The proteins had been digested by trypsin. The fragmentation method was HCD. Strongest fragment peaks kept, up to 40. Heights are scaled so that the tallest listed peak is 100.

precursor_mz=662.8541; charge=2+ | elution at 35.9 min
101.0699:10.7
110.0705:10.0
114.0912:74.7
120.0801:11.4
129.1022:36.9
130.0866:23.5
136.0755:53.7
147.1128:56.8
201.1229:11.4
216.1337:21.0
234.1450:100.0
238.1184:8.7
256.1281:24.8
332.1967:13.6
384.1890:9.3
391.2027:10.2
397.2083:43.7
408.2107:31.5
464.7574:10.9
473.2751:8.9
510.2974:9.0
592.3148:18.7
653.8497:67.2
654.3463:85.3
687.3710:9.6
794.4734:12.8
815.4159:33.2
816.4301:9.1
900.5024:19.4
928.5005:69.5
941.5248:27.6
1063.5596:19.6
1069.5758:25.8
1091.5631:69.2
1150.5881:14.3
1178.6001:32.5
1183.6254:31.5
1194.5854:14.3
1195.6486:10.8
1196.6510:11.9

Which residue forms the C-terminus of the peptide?
Lysine, i.e. K.

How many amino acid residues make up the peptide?
Number of residues: 10.

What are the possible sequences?
[+42.0106]-VNQFRQLYSK
ID confidence: 99%
Competing matches: none

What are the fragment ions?
234.1450 is y2, 654.3463 is prec-NH3^2, 114.0912 is a1, 928.5005 is b7, 1091.5631 is b8, 653.8497 is prec-H2O^2, 147.1128 is y1, 136.0755 is immonium Y, 397.2083 is y3, 129.1022 is y1-H2O, 815.4159 is b6, 1178.6001 is b9, 408.2107 is b6^2, 1183.6254 is y9, 941.5248 is y7, 1069.5758 is y8, 256.1281 is b2, 130.0866 is y1-NH3, 216.1337 is y2-H2O, 900.5024 is a7, 592.3148 is y9^2, 120.0801 is immonium F, 464.7574 is b7^2, 101.0699 is immonium Q, 384.1890 is b3, 510.2974 is y4, 238.1184 is b2-H2O